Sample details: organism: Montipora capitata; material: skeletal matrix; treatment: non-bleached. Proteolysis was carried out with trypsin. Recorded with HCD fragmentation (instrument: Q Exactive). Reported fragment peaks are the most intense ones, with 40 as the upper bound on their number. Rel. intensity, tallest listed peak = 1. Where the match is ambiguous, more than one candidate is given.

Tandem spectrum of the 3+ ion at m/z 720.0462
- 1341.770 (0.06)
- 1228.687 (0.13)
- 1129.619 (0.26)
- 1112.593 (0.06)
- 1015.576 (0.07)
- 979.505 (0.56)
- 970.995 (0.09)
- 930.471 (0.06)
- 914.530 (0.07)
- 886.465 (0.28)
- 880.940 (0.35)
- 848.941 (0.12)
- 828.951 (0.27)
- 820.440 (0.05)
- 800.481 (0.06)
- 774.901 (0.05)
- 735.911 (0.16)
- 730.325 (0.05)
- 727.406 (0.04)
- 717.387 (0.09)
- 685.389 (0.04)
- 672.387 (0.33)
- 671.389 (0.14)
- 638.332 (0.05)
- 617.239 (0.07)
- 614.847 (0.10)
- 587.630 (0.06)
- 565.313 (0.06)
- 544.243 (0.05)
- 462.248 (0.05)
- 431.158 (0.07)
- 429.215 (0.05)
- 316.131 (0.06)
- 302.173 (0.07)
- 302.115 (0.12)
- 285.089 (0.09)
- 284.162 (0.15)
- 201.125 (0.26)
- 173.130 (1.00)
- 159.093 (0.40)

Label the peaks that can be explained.
462.248 (y3 +WTR), 672.387 (y5 +PI), 800.481 (y6 +K), 914.530 (y7 +N), 1015.576 (y8 +T), 1129.619 (y9 +N), 565.313 (y9^2), 1228.687 (y10 +V), 614.847 (y10^2), 1341.770 (y11 +L), 671.389 (y11^2), 735.911 (y12^2 +E), 828.951 (y13^2 +W), 886.465 (y14^2 +D), 979.505 (y15^2 +W), 201.125 (b2 +TV), 848.941 (b14^2), 1112.593 (y9-NH3), 820.440 (y13-NH3^2), 970.995 (y15-NH3^2), 173.130 (a2), 302.115 (WD internal), 316.131 (WE internal), 429.215 (WEL internal), 431.158 (DWE internal), 544.243 (DWEL internal), 617.239 (WDWE internal), 159.093 (immonium W)

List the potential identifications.
#1 TVWDWELVNTNKPIWTR | 0.99

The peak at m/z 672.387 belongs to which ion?
The ion at m/z 672.387 is y5, corresponding to the last 5 residues (PIWTR), charge 1+.

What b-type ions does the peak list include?
b2 and b14.

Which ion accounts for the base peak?
For m/z 173.130, the assignment is a2: the first 2 residues (TV), charge 1+, minus CO.

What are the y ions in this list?
y3, y5, y6, y7, y8, y9, y10, y11, y12, y13, y14 and y15.